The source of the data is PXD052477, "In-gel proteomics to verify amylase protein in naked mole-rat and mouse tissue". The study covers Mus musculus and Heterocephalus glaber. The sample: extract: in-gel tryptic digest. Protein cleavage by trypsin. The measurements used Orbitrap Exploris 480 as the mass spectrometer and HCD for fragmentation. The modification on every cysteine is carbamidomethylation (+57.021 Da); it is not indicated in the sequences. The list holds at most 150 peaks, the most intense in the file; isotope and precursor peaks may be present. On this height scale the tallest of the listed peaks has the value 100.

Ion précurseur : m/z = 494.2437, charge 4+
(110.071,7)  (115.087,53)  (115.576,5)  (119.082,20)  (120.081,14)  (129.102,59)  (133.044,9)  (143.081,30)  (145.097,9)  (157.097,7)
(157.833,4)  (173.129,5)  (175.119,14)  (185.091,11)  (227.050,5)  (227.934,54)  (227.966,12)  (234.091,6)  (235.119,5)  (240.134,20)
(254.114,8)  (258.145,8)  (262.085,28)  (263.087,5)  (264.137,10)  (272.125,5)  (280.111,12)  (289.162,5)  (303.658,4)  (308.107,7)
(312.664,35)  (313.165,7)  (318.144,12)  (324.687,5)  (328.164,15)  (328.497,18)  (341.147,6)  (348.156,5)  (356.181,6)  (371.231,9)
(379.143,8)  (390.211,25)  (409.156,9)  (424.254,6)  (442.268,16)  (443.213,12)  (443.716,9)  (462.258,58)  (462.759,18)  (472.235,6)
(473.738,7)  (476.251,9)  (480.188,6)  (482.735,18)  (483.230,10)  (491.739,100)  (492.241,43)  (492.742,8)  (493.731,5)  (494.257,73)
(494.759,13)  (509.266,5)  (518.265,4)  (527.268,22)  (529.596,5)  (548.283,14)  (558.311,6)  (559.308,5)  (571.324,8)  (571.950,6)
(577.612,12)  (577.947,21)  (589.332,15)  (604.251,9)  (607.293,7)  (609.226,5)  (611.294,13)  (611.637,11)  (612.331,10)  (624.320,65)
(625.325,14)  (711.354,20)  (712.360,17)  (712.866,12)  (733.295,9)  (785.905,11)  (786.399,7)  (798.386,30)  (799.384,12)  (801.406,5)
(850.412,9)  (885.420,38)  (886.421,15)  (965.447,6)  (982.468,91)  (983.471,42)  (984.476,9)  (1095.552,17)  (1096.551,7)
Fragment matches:
* 110.071 = imm. H
* 115.087 = a2
* 120.081 = imm. F
* 133.044 = imm. C(cam)
* 143.081 = b2
* 157.097 = int(PS-CO)
* 175.119 = y1
* 185.091 = int(PS)
* 234.091 = int(TC-CO)
* 235.119 = int(PH)
* 240.134 = int(EK-H2O)
* 254.114 = int(PSS-H2O)
* 258.145 = int(EK)
* 262.085 = int(TC)
* 263.087 = int(TC) iso1
* 264.137 = y4²⁺
* 272.125 = int(PSS)
* 280.111 = int(CF-CO)
* 289.162 = y2
* 303.658 = y5-H2O²⁺
* 308.107 = int(CF)
* 312.664 = y5²⁺
* 313.165 = y5²⁺ iso1
* 328.164 = y9³⁺
* 328.497 = y9³⁺ iso1
* 348.156 = int(FAE)
* 356.181 = y6²⁺
* 371.231 = int(EKL)
* 379.143 = int(CFA)
* 390.211 = y3
* 409.156 = int(TCF)
* 442.268 = int(AEKL)
* 443.213 = y8²⁺
* 443.716 = y8²⁺ iso1
* 476.251 = int(FAEK)
* 480.188 = int(ATCF)
* 482.735 = y9-H2O²⁺
* 483.230 = y9-NH3²⁺
* 491.739 = y9²⁺
* 492.241 = y9²⁺ iso1
* 492.742 = y9²⁺ iso2
* 509.266 = y4-H2O
* 527.268 = y4
* 548.283 = y10²⁺
* 577.612 = y15³⁺
* 577.947 = y15³⁺ iso1
* 604.251 = b6-H2O
* 607.293 = y5-NH3
* 611.294 = y16³⁺
* 612.331 = y11²⁺
* 624.320 = y5
* 625.325 = y5 iso1
* 711.354 = y6
* 712.360 = y6 iso1
* 733.295 = b7-H2O
* 785.905 = y14²⁺
* 786.399 = y14²⁺ iso1
* 798.386 = y7
* 799.384 = y7 iso1
* 885.420 = y8
* 886.421 = y8 iso1
* 965.447 = y9-NH3
* 982.468 = y9
* 983.471 = y9 iso1
* 984.476 = y9 iso2
* 1095.552 = y10
* 1096.551 = y10 iso1
Putative IDs:
1. AATCFAEKLPSSSPHTNR - very high, 99%
Molecular formula: C83H132N26O28S
Theoretical neutral mass: 1972.9425 Da
Error: +1.6 ppm
Matched intensity: 71%
Precursor neutral mass: 1972.946 Da